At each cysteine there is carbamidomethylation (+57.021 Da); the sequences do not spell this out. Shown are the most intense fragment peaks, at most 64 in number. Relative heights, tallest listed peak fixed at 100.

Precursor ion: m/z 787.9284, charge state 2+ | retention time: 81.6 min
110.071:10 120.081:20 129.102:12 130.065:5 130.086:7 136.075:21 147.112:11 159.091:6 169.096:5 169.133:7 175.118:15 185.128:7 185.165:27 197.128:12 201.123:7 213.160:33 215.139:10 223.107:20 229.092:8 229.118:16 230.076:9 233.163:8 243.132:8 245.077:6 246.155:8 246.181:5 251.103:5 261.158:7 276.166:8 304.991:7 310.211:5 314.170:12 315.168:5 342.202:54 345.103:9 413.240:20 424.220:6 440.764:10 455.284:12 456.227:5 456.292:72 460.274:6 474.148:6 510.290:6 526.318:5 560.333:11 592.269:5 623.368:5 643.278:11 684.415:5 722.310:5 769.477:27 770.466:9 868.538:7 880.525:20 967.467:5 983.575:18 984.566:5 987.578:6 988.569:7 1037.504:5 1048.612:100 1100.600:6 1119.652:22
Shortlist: {"SYNNLDVPVIEALK": "90%"}
Calculated mass: 1573.8352 Da | Precursor error: +4.5 ppm | Share of listed intensity explained: 17% | Bond coverage: 6 of 13 | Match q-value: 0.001
Ions assigned:
110.071 10 none
120.081 20 none
129.102 12 y_1-H2O
130.065 5 none
130.086 7 y_1-NH3
136.075 21 imm(Y)
147.112 11 y_1
159.091 6 none
169.096 5 none
169.133 7 none
175.118 15 none
185.128 7 none
185.165 27 none
197.128 12 none
201.123 7 none
213.160 33 none
215.139 10 none
223.107 20 a_2
229.092 8 none
229.118 16 none
230.076 9 none
233.163 8 none
243.132 8 none
245.077 6 none
246.155 8 none
246.181 5 none
251.103 5 b_2
261.158 7 none
276.166 8 none
304.991 7 none
310.211 5 none
314.170 12 none
315.168 5 none
342.202 54 none
345.103 9 none
413.240 20 none
424.220 6 none
440.764 10 none
455.284 12 none
456.227 5 none
456.292 72 none
460.274 6 y_4
474.148 6 none
510.290 6 none
526.318 5 none
560.333 11 none
592.269 5 b_5
623.368 5 none
643.278 11 none
684.415 5 none
722.310 5 none
769.477 27 y_7
770.466 9 none
868.538 7 y_8
880.525 20 none
967.467 5 none
983.575 18 y_9
984.566 5 none
987.578 6 none
988.569 7 none
1037.504 5 none
1048.612 100 none
1100.600 6 none
1119.652 22 none

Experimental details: Proteins were cut into peptides with trypsin. Instrument and fragmentation method: Q Exactive HF-X, HCD.